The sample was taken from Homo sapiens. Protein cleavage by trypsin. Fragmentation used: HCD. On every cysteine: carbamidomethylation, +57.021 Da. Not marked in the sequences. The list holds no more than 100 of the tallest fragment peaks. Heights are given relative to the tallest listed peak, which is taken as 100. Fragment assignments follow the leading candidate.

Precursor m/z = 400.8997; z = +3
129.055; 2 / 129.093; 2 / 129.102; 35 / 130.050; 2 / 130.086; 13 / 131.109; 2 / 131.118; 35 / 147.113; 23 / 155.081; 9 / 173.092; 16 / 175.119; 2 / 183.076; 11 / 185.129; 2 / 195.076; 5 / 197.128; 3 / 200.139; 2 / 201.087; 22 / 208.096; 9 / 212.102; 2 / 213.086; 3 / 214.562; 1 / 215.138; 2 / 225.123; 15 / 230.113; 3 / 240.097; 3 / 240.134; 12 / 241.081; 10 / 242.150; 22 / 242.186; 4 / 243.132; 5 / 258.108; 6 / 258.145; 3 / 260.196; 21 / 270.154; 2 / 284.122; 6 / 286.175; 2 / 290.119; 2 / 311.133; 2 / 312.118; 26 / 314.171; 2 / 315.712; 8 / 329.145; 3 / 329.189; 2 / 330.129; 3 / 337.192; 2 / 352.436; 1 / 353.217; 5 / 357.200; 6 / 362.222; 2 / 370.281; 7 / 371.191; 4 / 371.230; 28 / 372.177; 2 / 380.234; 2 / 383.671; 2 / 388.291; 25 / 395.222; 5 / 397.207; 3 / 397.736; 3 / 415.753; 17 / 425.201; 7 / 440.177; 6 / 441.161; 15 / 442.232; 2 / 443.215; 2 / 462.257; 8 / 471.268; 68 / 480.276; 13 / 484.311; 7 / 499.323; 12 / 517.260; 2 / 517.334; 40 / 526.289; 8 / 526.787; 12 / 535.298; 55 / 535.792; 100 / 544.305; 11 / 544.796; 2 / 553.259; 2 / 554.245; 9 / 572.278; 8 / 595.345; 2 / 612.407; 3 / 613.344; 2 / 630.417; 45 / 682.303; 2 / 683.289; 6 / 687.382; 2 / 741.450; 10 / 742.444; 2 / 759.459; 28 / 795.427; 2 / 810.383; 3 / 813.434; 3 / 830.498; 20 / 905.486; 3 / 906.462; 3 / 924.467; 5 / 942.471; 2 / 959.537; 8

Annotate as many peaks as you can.
147.113,y1
260.196,y2
388.291,y3
517.334,y4
630.417,y5
315.712,y5 2+
759.459,y6
380.234,y6 2+
830.498,y7
415.753,y7 2+
959.537,y8
480.276,y8 2+
544.305,y9 2+
242.150,b2
371.191,b3
442.232,b4
129.102,y1-H2O
130.086,y1-NH3
242.186,y2-H2O
370.281,y3-H2O
499.323,y4-H2O
612.407,y5-H2O
741.450,y6-H2O
371.230,y6-H2O 2+
471.268,y8-H2O 2+
535.298,y9-H2O 2+
535.792,y9-NH3 2+
225.123,b2-NH3
425.201,b4-NH3
553.259,b5-H2O
554.245,b5-NH3
924.467,b8-NH3
395.222,precursor-NH3 3+
173.092,int EA-CO
183.076,int EA-H2O
201.087,int EA
215.138,int EL-CO
230.113,int QE-CO
240.097,int QE-H2O
240.134,int EK-H2O
243.132,int EL
258.108,int QE
258.145,int EK
311.133,int QEA-H2O
312.118,int EAE-H2O
314.171,int AEL
329.145,int QEA
330.129,int EAE
372.177,int ELE
443.215,int EAEL
484.311,int LEKL

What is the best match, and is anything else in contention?
LQEAELEKLK (0.99)

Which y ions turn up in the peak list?
y1, y2, y3, y4, y5, y6, y7, y8 and y9.

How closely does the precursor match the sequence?
Against the calculated m/z of 400.8993, the error is +0.9 ppm.

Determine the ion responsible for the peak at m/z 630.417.
m/z 630.417 is identified as y5, representing the last 5 residues (LEKLK), charge 1+.

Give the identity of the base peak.
m/z 535.792 is identified as y9-NH3 2+, representing the last 9 residues (QEAELEKLK), charge 2+ after loss of ammonia.